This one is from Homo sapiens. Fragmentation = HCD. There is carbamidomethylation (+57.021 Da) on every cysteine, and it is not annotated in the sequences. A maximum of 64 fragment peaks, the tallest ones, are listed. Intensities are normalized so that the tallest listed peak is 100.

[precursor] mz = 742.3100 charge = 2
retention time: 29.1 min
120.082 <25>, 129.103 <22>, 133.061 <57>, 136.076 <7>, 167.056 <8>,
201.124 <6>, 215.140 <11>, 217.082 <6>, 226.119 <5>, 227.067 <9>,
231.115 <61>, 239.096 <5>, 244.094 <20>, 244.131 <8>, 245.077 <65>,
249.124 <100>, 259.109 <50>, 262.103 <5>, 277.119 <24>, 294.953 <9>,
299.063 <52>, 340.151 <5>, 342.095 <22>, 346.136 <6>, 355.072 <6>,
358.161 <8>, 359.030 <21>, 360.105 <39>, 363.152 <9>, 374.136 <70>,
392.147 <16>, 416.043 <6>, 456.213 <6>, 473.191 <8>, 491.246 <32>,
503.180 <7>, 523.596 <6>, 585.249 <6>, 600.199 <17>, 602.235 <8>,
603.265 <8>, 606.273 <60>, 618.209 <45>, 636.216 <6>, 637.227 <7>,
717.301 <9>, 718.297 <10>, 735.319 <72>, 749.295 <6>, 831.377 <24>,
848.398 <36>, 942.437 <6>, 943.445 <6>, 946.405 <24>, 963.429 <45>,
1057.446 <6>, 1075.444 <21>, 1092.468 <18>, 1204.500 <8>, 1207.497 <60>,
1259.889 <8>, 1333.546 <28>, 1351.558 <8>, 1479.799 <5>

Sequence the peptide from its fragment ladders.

Since the precursor at m/z 742.3100 has charge 2+, its neutral mass is 1482.605 Da.

y ladder from the C-terminus, baseline water + proton = 19.018:
y1 133.061: +114.043 = N
y2 262.103: +129.042 = E
y3 363.152: +101.049 = T
y4 491.246: +128.094 = K
y5 606.273: +115.027 = D
y6 735.319: +129.046 = E
y7 848.398: +113.079 = L/I
y8 963.429: +115.031 = D
y9 1092.468: +129.039 = E
y10 1207.497: +115.029 = D
Gap from the last y ion to MH+: 276.12 = possibly E + F

b series read N-terminus first; origin at a proton (1.007):
b2 277.119: +276.112 = possibly E + F
b3 392.147: +115.028 = D
b5 636.216: +244.069 = possibly D + E, or M(+15.99) + P
b6 749.295: +113.079 = L/I
b? 1351.558: +602.263 = an unread stretch
Delta mass, final b ion to full peptide (MH+ minus water): 114.04 = N

Together the steps give [276.112 Da]DEDLEDKTEN, with each open stretch written as its mass. Read L as L or I.

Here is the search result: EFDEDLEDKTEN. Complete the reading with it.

276.112: EF, 276.111 by calculation
Calculated mass 1482.600 Da; observed 1482.605 Da.

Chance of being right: 0.99
Matched peaks: 120.082 is immonium F; 133.061 is y1; 244.094 is y2-H2O; 244.131 is internal DK; 245.077 is y2-NH3; 249.124 is a2; 259.109 is b2-H2O; 262.103 is y2; 277.119 is b2; 340.151 is internal EDL-H2O; 342.095 is internal DED-H2O; 358.161 is internal EDL; 360.105 is internal DED; 363.152 is y3; 374.136 is b3-H2O; 392.147 is b3; 473.191 is internal DEDL; 491.246 is y4; 503.180 is b4-H2O; 606.273 is y5; 618.209 is b5-H2O; 636.216 is b5; 717.301 is y6-H2O; 718.297 is y6-NH3; 735.319 is y6; 749.295 is b6; 831.377 is y7-NH3; 848.398 is y7; 946.405 is y8-NH3; 963.429 is y8; 1075.444 is y9-NH3; 1092.468 is y9; 1204.500 is b10-H2O; 1207.497 is y10; 1333.546 is b11-H2O; 1351.558 is b11